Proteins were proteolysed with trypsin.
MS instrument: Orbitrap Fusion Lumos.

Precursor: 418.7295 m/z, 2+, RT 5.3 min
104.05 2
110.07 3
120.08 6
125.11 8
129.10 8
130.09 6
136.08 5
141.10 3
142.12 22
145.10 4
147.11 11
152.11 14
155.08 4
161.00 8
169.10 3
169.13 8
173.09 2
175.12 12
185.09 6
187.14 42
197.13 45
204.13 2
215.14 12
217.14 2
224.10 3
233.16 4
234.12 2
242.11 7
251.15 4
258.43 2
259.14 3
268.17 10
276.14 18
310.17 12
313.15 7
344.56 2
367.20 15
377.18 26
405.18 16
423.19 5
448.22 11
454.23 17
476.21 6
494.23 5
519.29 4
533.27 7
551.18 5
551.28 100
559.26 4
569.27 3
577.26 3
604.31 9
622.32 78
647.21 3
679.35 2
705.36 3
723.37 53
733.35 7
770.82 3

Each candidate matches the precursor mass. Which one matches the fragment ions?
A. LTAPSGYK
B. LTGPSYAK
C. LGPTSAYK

Answer: A

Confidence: confident, 99%
Labelled peaks:
- y1-H2O, 129.10
- y1-NH3, 130.09
- immonium Y, 136.08
- int AP-CO, 141.10
- int TA-CO, 145.10
- y1, 147.11
- int TA-H2O, 155.08
- int AP, 169.10
- int TA, 173.09
- int PS, 185.09
- a2, 187.14
- b2-H2O, 197.13
- b2, 215.14
- int PSG-H2O, 224.10
- int PSG, 242.11
- b3-H2O, 268.17
- y5++, 276.14
- y2, 310.17
- y3, 367.20
- int PSGY, 405.18
- y4, 454.23
- y5-H2O, 533.27
- y5, 551.28
- y6-H2O, 604.31
- y6, 622.32
- y7-H2O, 705.36
- y7, 723.37